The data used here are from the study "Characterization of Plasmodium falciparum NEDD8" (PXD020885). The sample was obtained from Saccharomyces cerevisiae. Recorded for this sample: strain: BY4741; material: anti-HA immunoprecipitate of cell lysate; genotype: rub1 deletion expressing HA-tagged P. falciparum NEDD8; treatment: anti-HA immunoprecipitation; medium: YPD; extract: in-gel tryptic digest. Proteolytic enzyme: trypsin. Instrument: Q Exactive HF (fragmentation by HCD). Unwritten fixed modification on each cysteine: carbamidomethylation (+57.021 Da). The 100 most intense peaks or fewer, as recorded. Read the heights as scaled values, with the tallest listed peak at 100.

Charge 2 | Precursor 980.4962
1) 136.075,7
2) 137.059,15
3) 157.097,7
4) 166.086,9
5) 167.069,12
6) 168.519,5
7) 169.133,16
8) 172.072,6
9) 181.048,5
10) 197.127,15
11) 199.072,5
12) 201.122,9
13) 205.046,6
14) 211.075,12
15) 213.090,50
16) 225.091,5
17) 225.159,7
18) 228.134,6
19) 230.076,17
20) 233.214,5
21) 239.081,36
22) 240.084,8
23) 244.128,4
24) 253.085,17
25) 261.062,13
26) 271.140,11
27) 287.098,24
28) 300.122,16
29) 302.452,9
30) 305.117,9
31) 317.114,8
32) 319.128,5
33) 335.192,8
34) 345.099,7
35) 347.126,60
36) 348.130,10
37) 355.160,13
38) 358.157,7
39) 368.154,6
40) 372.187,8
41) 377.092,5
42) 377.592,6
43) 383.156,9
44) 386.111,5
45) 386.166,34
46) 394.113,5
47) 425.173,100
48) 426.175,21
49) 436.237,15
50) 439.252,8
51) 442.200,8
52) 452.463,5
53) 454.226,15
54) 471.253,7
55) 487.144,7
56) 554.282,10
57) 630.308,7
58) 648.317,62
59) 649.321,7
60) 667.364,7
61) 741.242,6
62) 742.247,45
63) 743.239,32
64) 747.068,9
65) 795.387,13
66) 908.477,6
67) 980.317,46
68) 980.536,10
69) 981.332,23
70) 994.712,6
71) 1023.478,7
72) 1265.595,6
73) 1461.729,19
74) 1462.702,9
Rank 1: VGNDIPVLEDLFPDTSTK [confident, 99%]
Modifications: none
Molecular formula: C87H138N20O31
Calculated monoisotopic mass: 1958.9837 Da
Mass error: -3.0 ppm
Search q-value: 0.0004
Precursor neutral mass: 1958.978 Da
Order not fixed by the main ion series: V1-G2, I5-D10, P13-D14, S16-K18
Identified fragments: 335.192 is y3 +STK, 436.237 is y4 +T, 648.317 is y6 +PD, 795.387 is y7 +F, 908.477 is y8 +L, 157.097 is b2 +VG, 271.140 is b3 +N, 386.166 is b4 +D, 630.308 is y6-18, 368.154 is b4-18, 649.321 is y6 isotope